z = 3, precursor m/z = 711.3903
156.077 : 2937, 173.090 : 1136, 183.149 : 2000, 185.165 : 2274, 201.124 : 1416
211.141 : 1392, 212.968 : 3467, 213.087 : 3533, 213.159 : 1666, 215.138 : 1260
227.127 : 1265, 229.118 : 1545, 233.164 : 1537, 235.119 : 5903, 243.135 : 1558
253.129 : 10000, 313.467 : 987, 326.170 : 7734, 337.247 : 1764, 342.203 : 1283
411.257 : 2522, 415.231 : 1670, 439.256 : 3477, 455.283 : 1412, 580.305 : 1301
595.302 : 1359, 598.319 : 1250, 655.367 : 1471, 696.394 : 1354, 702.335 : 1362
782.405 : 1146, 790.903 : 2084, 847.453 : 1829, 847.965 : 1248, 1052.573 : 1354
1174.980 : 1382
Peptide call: LPDLIIFLHTLNNVFEPH
Chance of being right: 90%
Modified residues: none | Molecular formula: C102H154N24O26 | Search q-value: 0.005 | From protein: Small ribosomal subunit protein uS2m (MRPS2, P82923) | Taxon: Bos taurus | Precursor neutral mass: 2131.149 Da | Peptide ends: one end was not made by the enzyme | Residues whose order the peaks leave open: L1-P2, I6-E16
Peak assignments:
156.077 y1+
253.129 y2+
790.903 y13++
847.453 y14++
211.141 b2+
326.170 b3+
439.256 b4+
235.119 y2-H2O+
595.302 y10-H2O++
782.405 y13-NH3++
183.149 a2+
411.257 a4+
201.124 internal DL-CO
213.087 internal PD
215.138 internal TL
229.118 internal DL
342.203 internal DLI
455.283 internal DLII

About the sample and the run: Sampled organism(s): Bos taurus. Experimental condition: strain: German Holstein; material: kidney cortex and medulla; medium: total mixed ration, 15% crude protein. Protease for the digest: trypsin. Which instrument? Q Exactive HF.